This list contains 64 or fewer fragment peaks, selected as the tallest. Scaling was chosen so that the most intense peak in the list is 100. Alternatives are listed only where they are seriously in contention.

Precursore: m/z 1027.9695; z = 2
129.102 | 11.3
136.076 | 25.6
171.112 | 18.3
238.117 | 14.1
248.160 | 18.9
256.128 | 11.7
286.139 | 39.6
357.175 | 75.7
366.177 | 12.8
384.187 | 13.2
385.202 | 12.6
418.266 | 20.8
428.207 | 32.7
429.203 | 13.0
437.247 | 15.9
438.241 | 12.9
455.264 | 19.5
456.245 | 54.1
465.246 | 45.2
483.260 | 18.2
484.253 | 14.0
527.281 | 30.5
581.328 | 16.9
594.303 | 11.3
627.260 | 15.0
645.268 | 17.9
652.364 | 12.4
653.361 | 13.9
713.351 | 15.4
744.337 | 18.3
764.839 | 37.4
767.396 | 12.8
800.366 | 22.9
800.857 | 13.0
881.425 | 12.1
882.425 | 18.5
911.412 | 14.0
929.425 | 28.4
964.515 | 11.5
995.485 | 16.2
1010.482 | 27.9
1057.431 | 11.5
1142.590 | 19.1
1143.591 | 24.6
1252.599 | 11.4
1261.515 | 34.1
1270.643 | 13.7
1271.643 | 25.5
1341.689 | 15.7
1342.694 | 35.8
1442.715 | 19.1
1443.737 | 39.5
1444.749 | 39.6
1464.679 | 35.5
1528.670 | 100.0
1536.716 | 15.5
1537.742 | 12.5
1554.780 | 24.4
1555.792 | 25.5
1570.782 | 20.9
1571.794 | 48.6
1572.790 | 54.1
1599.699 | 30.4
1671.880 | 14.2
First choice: ADVAVAPGIGFGEM[+15.9949]GDDYVR (90%)
Modifications: oxidation on M14; Formula: C89H135N23O31S; Theoretical neutral mass: 2053.9415 Da; Intensity explained: 34%; Backbone bonds with an ion: 7 of 19; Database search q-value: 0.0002; Measured neutral mass: 2053.924 Da; Order not fixed by the main ion series: A1-V3, P7-I9, G10-F11, G12-D17, Y18-R20
Annotation: Y immonium 136.076; b3 286.139; b4 357.175; y3 437.247; b5-H2O 438.241; b5 456.245; b6 527.281; y14++ 764.839; y15++ 800.366; y9 1057.431; y11 1261.515; y14-CH4SO 1464.679; y14 1528.670; y15 1599.699
Probable second peptide in the scan: GAGPTVQTAQIFNDAYGLTK, 2+, precursor 1026.52. Ions: y2 248.160; b5 384.187; y4 418.266; y5 581.328; y6 652.364; y7 767.396

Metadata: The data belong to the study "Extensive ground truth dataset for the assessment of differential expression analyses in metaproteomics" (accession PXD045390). Digestion of the proteins employed trypsin. Spectra were recorded on Orbitrap Exploris 480 using HCD fragmentation.